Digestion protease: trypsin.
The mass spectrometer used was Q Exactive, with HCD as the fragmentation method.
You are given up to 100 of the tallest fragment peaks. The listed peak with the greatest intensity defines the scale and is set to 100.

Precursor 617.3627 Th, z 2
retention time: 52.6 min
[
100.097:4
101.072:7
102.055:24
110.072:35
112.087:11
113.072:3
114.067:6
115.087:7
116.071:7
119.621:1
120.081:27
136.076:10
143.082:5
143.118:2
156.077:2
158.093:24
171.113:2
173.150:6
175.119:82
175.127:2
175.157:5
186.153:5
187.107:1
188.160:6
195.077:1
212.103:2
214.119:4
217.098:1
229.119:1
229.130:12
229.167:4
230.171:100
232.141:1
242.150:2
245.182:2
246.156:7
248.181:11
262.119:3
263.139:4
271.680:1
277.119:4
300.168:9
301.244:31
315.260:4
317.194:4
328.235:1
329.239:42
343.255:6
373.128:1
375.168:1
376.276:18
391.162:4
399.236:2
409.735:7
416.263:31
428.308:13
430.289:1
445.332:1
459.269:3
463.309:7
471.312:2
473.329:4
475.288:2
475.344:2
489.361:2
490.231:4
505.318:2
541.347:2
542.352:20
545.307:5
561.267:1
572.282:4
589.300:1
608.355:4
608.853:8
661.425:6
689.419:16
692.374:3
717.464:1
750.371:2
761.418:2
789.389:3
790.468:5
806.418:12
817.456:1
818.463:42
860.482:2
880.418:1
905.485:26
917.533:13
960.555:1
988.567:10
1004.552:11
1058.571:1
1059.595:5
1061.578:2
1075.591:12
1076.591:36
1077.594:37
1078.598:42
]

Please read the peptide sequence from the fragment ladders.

Converting the precursor at m/z 617.3627 (2+) to neutral mass gives 1232.711 Da.

From a start of water plus a proton (19.018), the y ions read from the C-terminal end:
y1 175.119: +156.101 = R
y2 246.156: +71.037 = A
y3 317.194: +71.038 = A
y4 416.263: +99.069 = V
y5 545.307: +129.044 = E
y6 692.374: +147.067 = F
y7 806.418: +114.044 = N
y8 905.485: +99.067 = V
From the last y ion up to MH+: 328.23 = V with the terminal +229.16

b series | from N-terminus | start H+ (1.007):
b1 329.239: +328.232 = V with the terminal +229.16
b2 428.308: +99.069 = V
b3 542.352: +114.044 = N
b4 689.419: +147.067 = F
b5 818.463: +129.044 = E
b6 917.533: +99.070 = V
b7 988.567: +71.034 = A
Delta (MH+ - H2O - last b): 227.14 = possibly A + R, or L/I + N, or Q + V (order not shown)

Matched peptide: (tmt)-VVNFEVAAR. Calculated mass: 1232.708 Da.

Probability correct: 99%
Fragment assignments: imm(E) 102.055, imm(R-NH3) 112.087, AA-CO internal 115.087, imm(F) 120.081, AA internal 143.082, VA-CO internal 143.118, y(1)-NH3 158.093, VA internal 171.113, y(1) 175.119, VN internal 214.119, EV internal 229.119, y(2)-NH3 229.130, tag ion 230.171, VAA internal 242.150, y(2) 246.156, NF internal 262.119, FE internal 277.119, y(3)-NH3 300.168, a(1) 301.244, y(3) 317.194, b(1) 329.239, NFE internal 391.162, y(4)-NH3 399.236, y(4) 416.263, b(2) 428.308, VNFE internal 490.231, b(3) 542.352, y(5) 545.307, precursor-H2O²⁺ 608.355, precursor-NH3²⁺ 608.853, a(4) 661.425, b(4) 689.419, y(6) 692.374, y(7)-NH3 789.389, a(5) 790.468, y(7) 806.418, b(5) 818.463, y(8) 905.485, b(6) 917.533, b(7) 988.567